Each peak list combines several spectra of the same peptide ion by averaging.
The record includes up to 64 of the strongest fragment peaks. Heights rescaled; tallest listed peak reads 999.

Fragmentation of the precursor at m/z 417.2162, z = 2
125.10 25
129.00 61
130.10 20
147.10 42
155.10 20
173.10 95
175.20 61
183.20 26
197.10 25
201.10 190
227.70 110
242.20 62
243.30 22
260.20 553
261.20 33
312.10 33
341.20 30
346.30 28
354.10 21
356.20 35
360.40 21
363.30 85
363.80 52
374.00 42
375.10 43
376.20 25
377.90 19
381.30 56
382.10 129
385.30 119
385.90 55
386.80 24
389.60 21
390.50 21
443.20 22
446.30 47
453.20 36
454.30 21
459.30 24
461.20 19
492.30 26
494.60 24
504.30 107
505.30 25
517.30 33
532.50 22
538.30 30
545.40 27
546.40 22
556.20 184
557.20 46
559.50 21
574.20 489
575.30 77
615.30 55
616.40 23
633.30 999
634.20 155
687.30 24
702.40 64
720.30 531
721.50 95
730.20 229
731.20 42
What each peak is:
147.10: y1 +K
260.20: y2 +I
504.30: y4 +ED
633.30: y5 +E
720.30: y6 +S
201.10: b2 +LS
459.30: b4 +EE
574.20: b5 +D
687.30: b6 +I
242.20: y2-H2O
615.30: y5-H2O
702.40: y6-H2O
312.10: b3-H2O
556.20: b5-H2O
173.10: a2
505.30: y4 isotope
557.20: b5-H2O isotope
575.30: b5 isotope
616.40: y5-H2O isotope
634.20: y5 isotope
Best candidate: LSEEDIK (firm, 99%)
Share of listed intensity explained: 66%
Bond coverage: 6 of 6
Source protein: Putative aryl-alcohol dehydrogenase C977.14c (SPAC977.14c, Q9P7U2)
Residues: 330-336
Organism: Schizosaccharomyces pombe

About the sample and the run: The specimen is from Schizosaccharomyces pombe. MS2 fragmentation method: CID. Fragment m/z values are accurate only to about 0.5.